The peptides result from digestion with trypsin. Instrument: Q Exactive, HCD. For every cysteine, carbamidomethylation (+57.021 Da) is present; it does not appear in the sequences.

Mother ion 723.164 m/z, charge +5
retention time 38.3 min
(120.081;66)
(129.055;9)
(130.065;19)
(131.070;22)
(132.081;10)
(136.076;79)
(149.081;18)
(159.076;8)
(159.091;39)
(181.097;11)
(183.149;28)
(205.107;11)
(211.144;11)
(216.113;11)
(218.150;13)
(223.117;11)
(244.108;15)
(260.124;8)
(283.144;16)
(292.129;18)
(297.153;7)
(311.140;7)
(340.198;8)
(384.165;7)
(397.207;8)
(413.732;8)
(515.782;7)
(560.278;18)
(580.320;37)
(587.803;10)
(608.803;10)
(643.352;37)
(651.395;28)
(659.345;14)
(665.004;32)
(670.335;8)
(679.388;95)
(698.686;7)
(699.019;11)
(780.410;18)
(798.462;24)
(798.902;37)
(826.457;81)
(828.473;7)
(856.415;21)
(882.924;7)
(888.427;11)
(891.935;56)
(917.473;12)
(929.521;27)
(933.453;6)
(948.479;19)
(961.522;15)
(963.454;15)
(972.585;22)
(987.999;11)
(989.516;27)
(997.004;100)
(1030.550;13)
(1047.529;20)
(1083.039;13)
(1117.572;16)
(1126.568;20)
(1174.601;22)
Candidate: RTPPAGVFYQGWSATPIAN[Deamidated]GSLGHDIHHPRGDAK, 0.98
Modified residues: deamidation on N19 | Chemical formula: C161H239N49O47 | Share of listed intensity explained: 82% | Order not shown by the fragments: R1-G6, G20-L22, G23-D25, P29-D32, A33-K34
Peak annotations: F immonium (120.081), Y immonium (136.076), internal-SA (159.076), W immonium (159.091), internal-PI-CO (183.149), internal-PI (211.144), internal-GW-CO (216.113), y2 (218.150), internal-GW (244.108), internal-SAT (260.124), internal-FY-CO (283.144), internal-YQ (292.129), internal-FY (311.140), b7 2+ (340.198), internal-PIAN[Deamidated] (397.207), b8 2+ (413.732), y9 2+ (515.782), b6 (580.320), b11 2+ (587.803), y6 (643.352), a7 (651.395), y19 3+ (665.004), y12 2+ (670.335), b7 (679.388), y20 3+ (698.686), y20 3+ isotope (699.019), y7 (780.410), a8 (798.462), y15 2+ (798.902), b8 (826.457), y16 2+ (856.415), y17-H2O 2+ (882.924), y17 2+ (891.935), y8 (917.473), y18 2+ (948.479), a9 (961.522), y19-H2O 2+ (987.999), b9 (989.516), y19 2+ (997.004), y9 (1030.550), y20 2+ (1047.529), y21 2+ (1083.039), b10 (1117.572), y22 2+ (1126.568), b11 (1174.601)